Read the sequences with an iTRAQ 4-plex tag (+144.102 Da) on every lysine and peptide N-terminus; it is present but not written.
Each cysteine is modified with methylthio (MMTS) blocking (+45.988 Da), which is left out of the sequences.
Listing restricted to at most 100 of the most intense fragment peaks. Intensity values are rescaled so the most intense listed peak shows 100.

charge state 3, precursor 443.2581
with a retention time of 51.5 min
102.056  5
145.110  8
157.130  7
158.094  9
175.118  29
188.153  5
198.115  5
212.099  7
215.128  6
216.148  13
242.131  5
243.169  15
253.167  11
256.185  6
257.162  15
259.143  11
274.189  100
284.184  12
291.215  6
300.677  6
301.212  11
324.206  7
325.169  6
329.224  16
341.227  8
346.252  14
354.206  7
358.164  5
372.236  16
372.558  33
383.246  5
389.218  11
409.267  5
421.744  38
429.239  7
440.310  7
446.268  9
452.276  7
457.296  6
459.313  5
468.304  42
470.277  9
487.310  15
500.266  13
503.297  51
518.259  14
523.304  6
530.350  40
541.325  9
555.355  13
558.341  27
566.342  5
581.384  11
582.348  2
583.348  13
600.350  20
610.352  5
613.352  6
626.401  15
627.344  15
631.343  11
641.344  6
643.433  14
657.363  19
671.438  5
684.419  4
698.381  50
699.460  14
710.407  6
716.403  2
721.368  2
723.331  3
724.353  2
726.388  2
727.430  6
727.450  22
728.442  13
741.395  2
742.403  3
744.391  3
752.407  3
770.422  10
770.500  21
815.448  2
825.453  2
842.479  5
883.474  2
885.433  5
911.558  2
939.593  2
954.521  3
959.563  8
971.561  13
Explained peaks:
145.110 intact tag
158.094 y1-NH3
175.118 y1
215.128 y4-NH3^2
259.143 y2-NH3
300.677 y6^2
301.212 b1
383.246 b2-NH3
429.239 y4-NH3
446.268 y4
459.313 a3
470.277 b9^2
487.310 b3
503.297 y5
530.350 a4
541.325 b4-NH3
558.341 b4
600.350 y6
643.433 a5
657.363 y7
671.438 b5
728.442 b6
Matches:
  RVSALGPGGLTR (prob. 90%)
Chemical formula: C54[13C]3H102N19[15N]O16
Calculated monoisotopic mass: 1326.7854 Da
Bond coverage: 9 of 11
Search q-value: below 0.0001
Protein's organism: Acidithiobacillus ferrooxidans
Residues whose order the peaks leave open: V2-S3, L10-T11

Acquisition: organism=Acidithiobacillus ferrooxidans ATCC 53993. Experimental condition: strain: ATCC 53993; material: cells; itraq mix: control (114), adapted to 100 mM CdSO4 (115), 60 min shock in 75 mM CdSO4 (116). Digestion enzyme: trypsin. Instrument for these spectra: TripleTOF 5600.